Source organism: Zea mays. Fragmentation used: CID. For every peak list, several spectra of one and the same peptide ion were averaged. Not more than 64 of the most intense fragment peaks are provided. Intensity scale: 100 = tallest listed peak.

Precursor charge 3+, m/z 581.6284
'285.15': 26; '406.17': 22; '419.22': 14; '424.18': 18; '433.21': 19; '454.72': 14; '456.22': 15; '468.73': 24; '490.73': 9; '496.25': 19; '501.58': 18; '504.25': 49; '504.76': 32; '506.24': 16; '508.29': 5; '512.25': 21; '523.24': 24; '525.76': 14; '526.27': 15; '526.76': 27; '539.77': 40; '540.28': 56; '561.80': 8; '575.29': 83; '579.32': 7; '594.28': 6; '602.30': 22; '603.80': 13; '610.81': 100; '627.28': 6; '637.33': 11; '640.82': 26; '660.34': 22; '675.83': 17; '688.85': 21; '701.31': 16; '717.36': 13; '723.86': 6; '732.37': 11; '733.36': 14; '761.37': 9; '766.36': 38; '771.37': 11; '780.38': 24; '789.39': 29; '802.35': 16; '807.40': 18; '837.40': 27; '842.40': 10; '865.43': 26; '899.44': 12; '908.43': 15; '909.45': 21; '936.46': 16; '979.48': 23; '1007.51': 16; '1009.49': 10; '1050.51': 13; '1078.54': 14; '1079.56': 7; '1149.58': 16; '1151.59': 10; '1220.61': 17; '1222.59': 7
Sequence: HKIEEEVAAAAAVGSGGF (very high)
Modified residues: none
Elemental formula: C76H119N21O26
Share of listed intensity explained: 59%
Bonds covered: 13 of 17
Residues whose order the peaks leave open: H1-E4
Assignments: b12++ at 610.81; b11++ at 575.29; b9++ at 504.25; b10++ at 539.77; b6 at 766.36; b9++ iso1 at 504.76; b17++ at 789.39; b7 at 865.43; int(AAAA) at 285.15; b17-H2O++ at 780.38; b8++ at 468.73; y6 at 523.24; b12-NH3++ at 602.30; y5-H2O at 406.17; b13++ at 660.34; b14++ at 688.85; b7++ at 433.21; y10 at 807.40; y5 at 424.18; b12 at 1220.61; b11 at 1149.58; b8 at 936.46; b9 at 1007.51; b10 at 1078.54; b5 at 637.33; b15++ at 732.37; b10 iso1 at 1079.56; b15-NH3++ at 723.86; y7 at 594.28; b4 at 508.29